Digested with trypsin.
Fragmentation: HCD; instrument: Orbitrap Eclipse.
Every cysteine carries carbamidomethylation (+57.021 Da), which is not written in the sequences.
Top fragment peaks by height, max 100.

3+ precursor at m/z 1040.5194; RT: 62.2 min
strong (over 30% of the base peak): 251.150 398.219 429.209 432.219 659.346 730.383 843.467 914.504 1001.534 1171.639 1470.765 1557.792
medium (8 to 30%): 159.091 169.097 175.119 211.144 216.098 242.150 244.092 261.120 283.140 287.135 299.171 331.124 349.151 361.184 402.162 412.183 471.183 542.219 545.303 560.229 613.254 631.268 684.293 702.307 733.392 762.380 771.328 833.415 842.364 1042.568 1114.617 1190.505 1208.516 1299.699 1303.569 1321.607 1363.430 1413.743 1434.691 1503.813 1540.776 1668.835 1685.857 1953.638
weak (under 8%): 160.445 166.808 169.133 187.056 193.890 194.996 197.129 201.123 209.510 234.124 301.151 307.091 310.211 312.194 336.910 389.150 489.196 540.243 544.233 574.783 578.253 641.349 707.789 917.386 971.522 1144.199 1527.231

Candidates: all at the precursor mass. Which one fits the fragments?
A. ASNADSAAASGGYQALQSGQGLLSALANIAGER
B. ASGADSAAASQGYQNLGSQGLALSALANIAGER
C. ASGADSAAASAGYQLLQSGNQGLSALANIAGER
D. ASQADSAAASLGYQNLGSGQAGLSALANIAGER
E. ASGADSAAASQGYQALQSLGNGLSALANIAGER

Pick C, ASGADSAAASAGYQLLQSGNQGLSALANIAGER. How many b and y ions does each candidate match? 10 for A, 18 for B, 27 for C, 16 for D and 19 for E.

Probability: 0.99
Explained peaks:
- y10, 1001.534
- y12, 1171.639
- y7, 730.383
- y4, 432.219
- y8, 843.467
- y16, 1557.792
- y6, 659.346
- y9, 914.504
- y15, 1470.765
- b8, 631.268
- y11, 1114.617
- b9, 702.307
- y17, 1685.857
- y13, 1299.699
- y3, 361.184
- y1, 175.119
- y5, 545.303
- y16-NH3, 1540.776
- y14, 1413.743
- b7, 560.229
- internal-GAD, 244.092
- b6-H2O, 471.183
- y17-NH3, 1668.835
- b14, 1208.516
- b7-H2O, 542.219
- b10-H2O, 771.328
- b15, 1321.607
- b9-H2O, 684.293
- b16, 1434.691
- internal-SGAD, 331.124
- b3, 216.098
- b8-H2O, 613.254
- internal-GYQ, 349.151
- b11-H2O, 842.364
- b14-H2O, 1190.505
- internal-QL, 242.150
- internal-QGL, 299.171
- b4, 287.135
- b5, 402.162
- b12, 917.386
- b6, 489.196
- internal-SAAA, 301.151
- internal-LS, 201.123